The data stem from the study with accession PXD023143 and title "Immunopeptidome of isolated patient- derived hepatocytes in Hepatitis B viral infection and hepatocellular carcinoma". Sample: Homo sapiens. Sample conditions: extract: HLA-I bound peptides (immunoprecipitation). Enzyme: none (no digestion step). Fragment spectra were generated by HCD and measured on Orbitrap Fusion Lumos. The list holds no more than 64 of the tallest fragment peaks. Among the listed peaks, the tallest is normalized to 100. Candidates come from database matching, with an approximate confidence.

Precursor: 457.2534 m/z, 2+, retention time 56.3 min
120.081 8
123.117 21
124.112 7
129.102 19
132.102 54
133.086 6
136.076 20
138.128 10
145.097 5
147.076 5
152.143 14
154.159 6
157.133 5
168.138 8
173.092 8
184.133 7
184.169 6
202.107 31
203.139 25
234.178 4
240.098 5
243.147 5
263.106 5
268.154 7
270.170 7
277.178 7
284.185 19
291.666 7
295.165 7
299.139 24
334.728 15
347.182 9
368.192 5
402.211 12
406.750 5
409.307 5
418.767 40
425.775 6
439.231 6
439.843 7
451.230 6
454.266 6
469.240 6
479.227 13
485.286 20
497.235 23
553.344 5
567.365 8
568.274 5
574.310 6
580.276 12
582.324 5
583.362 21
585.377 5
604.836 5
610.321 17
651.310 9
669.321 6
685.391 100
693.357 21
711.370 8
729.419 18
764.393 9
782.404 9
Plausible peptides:
1. (pyro)-QQKEITAL	0.99
Mods: cyclisation to pyroglutamate on the N-terminus | Elemental formula: C40H68N10O14 | Explained intensity: 25% | Backbone bonds with an ion: 6 of 7 | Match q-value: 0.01 | Organism: Homo sapiens | Precursor neutral mass: 912.492 Da | Order not shown by the fragments: Q1-Q2
Ion assignments: 132.102: y1; 203.139: y2; 240.098: b2; 368.192: b3; 497.235: b4; 610.321: b5; 711.370: b6; 782.404: b7; 479.227: b4-H2O; 693.357: b6-H2O; 347.182: b6-H2O++; 764.393: b7-H2O; 469.240: a4; 582.324: a5